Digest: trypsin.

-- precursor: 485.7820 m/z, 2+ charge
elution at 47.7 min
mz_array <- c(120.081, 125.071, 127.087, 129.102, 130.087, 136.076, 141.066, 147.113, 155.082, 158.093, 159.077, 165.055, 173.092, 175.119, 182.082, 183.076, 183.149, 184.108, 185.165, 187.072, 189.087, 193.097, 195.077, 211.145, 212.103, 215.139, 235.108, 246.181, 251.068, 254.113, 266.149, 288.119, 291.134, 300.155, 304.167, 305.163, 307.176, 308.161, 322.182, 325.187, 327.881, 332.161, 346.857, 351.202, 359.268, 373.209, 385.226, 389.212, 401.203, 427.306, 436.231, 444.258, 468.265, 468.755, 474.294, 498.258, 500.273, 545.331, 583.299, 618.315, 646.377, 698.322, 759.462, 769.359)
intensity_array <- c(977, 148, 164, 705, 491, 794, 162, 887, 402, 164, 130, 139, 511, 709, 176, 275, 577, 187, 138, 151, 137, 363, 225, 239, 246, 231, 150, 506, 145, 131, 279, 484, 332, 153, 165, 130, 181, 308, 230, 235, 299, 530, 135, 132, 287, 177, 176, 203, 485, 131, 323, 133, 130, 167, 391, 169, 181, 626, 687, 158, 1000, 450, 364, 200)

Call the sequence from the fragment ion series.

With m/z 485.7820 and charge 2+, the precursor has a neutral mass of 969.549 Da.

y ions in order from the C-terminus, measured from water plus a proton (19.018):
y1 147.113: +128.095 = K
y2 246.181: +99.068 = V
y3 359.268: +113.087 = L/I
y4 474.294: +115.026 = D
y5 545.331: +71.037 = A
y6 646.377: +101.046 = T
y7 759.462: +113.085 = L/I
Intact peptide (MH+) less the final y ion: 211.09 = possibly N + P (order not shown)

The b-ion series, read from the N-terminus, with a start of 1.007 (one proton):
b2 212.103: +211.096 = possibly N + P (order not shown)
b3 325.187: +113.084 = L/I

Putting the steps together: <211.096>LTADLVK. This is not a full sequence. L stands for leucine or isoleucine, which have the same mass.

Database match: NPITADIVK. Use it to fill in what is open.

NP accounts for the 211.096 gap (calc. 211.096).
Whole peptide: calculated 969.549 Da, measured 969.549.

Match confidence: firm
Annotation: 147.113 is y1, 246.181 is y2, 359.268 is y3, 474.294 is y4, 545.331 is y5, 646.377 is y6, 759.462 is y7, 212.103 is b2, 325.187 is b3, 129.102 is y1-H2O, 130.087 is y1-NH3, 195.077 is b2-NH3, 307.176 is b3-H2O, 308.161 is b3-NH3, 184.108 is a2, 288.119 is int. TAD, 300.155 is int. ADI, 401.203 is int. ITAD, 498.258 is int. PITAD